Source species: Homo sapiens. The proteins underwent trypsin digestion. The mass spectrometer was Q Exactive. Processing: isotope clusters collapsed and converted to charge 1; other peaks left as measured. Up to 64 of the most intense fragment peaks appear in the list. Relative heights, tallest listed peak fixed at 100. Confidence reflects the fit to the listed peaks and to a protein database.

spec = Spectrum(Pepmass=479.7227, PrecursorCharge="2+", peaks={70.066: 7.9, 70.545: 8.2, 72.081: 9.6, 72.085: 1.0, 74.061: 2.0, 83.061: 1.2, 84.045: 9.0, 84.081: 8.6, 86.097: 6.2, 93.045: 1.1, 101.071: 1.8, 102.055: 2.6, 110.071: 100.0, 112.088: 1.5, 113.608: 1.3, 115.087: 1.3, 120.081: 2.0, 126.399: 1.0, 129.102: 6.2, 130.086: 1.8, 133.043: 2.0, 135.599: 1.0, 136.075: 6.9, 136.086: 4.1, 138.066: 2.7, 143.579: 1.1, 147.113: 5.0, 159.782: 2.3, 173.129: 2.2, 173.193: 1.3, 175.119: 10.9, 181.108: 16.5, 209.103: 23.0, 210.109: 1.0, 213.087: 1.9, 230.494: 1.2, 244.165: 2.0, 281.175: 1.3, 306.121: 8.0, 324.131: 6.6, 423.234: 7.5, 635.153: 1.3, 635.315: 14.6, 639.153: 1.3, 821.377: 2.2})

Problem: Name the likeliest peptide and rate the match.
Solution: HADPDFTR - probable, 95%

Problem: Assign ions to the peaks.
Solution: imm P 70.066, imm T 74.061, imm H 110.071, imm R-NH3 112.088, imm F 120.081, y1 175.119, a2 181.108, b2 209.103, int(DP) 213.087, b3-H2O 306.121, b3 324.131, y3 423.234, y5 635.315, y7 821.377

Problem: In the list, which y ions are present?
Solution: y1, y3, y5 and y7.

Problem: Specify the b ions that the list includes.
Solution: b2 and b3.